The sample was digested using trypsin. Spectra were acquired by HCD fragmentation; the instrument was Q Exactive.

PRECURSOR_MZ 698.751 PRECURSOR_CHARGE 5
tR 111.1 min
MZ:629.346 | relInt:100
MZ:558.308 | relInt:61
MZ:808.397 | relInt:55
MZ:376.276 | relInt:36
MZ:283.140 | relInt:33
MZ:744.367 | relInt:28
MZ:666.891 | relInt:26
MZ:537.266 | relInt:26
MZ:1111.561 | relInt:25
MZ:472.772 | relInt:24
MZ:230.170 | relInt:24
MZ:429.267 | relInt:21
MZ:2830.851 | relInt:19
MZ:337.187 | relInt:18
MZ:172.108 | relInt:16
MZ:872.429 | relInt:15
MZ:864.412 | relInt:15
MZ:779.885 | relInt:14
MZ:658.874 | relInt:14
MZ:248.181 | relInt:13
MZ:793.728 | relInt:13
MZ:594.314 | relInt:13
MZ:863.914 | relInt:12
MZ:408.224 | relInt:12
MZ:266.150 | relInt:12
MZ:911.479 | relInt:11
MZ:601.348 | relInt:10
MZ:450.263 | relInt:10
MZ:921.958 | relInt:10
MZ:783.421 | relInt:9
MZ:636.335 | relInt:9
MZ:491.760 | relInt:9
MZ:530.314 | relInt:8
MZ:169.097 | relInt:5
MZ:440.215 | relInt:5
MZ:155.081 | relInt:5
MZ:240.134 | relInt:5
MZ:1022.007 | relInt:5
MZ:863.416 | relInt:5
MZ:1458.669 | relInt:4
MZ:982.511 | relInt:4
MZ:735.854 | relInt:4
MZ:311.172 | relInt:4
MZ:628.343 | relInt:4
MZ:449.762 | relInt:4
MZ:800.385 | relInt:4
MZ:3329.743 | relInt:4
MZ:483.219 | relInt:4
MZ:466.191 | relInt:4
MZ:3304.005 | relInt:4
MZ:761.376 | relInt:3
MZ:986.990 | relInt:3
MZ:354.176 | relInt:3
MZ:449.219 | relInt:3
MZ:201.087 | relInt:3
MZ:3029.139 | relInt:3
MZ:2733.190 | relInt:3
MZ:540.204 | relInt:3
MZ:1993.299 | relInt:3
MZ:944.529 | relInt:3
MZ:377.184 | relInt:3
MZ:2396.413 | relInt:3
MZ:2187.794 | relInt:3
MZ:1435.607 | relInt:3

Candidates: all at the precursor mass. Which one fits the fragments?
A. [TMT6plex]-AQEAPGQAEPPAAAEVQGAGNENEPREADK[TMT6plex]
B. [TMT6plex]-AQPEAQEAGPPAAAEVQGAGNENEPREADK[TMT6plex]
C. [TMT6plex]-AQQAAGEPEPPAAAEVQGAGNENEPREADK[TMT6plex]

[TMT6plex]-AQEAPGQAEPPAAAEVQGAGNENEPREADK[TMT6plex], labeled A.

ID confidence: 99%
Peaks accounted for: 376.276 = y1+, 944.529 = y6+, 472.772 = y6++, 594.314 = y8++, 744.367 = y11++, 779.885 = y12++, 808.397 = y13++, 872.429 = y14++, 921.958 = y15++, 1022.007 = y17++, 761.376 = y20+++, 793.728 = y21+++, 429.267 = b2+, 558.308 = b3+, 629.346 = b4+, 783.421 = b6+, 911.479 = b7+, 982.511 = b8+, 1111.561 = b9+, 337.187 = y4-H2O++, 735.854 = y11-NH3++, 863.416 = y14-H2O++, 863.914 = y14-NH3++, 530.314 = a3+, 601.348 = a4+, 155.081 = internal-PG, 169.097 = internal-AP, 201.087 = internal-EA, 240.134 = internal-PAA, 266.150 = internal-PPA, 283.140 = internal-PGQ, 311.172 = internal-PAAA, 354.176 = internal-APGQ, 408.224 = internal-PPAAA, 440.215 = internal-PAAAE, 483.219 = internal-PGQAE, 537.266 = internal-PPAAAE, 230.170 = tag ion, 864.412 = y14-NH3++ 13C